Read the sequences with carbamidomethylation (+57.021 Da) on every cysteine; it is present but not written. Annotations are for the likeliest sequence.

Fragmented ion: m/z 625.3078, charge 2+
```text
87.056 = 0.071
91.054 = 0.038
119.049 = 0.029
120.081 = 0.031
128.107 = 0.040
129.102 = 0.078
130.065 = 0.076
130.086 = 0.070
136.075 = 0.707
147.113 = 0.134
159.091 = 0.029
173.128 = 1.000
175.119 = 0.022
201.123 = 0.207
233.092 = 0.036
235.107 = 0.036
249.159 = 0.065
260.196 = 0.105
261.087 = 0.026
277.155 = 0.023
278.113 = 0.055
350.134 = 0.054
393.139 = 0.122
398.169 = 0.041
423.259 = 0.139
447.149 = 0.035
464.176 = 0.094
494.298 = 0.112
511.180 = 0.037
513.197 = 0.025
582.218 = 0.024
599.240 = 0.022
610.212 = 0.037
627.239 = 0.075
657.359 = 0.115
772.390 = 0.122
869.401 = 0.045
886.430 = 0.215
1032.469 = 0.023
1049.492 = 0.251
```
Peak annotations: 147.113 y1+ +K, 260.196 y2+ +L, 423.259 y3+ +Y, 494.298 y4+ +A, 657.359 y5+ +Y, 772.390 y6+ +D, 886.430 y7+ +N, 1049.492 y8+ +Y, 201.123 b2+ +SL, 129.102 y1-H2O+, 130.086 y1-NH3+, 869.401 y7-NH3+, 1032.469 y8-NH3+, 173.128 a2+, 235.107 int YA, 249.159 int LY-CO, 277.155 int LY, 278.113 int YN, 350.134 int DYA, 393.139 int YND, 398.169 int YAY, 464.176 int NDYA, 513.197 int DYAY, 87.056 imm(N), 136.075 imm(Y)
Top hit: SLYNDYAYLK
Match confidence: 99%
Other contenders: -
Modifications: none | Chemical formula: C59H84N12O18 | Mass error: -1.3 ppm | Backbone bonds with an ion: 8 of 9 | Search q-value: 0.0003 | From protein: Putative lipoprotein (PBR_1292, D8DTP1) | Residues the ladder does not order: S1-L2

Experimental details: The sample was prepared from Segatella baroniae B14. Experimental condition: strain: B14; material: cells; medium: M2-B. Proteins were cut into peptides with trypsin. How were the spectra acquired? On Q Exactive HF, using HCD.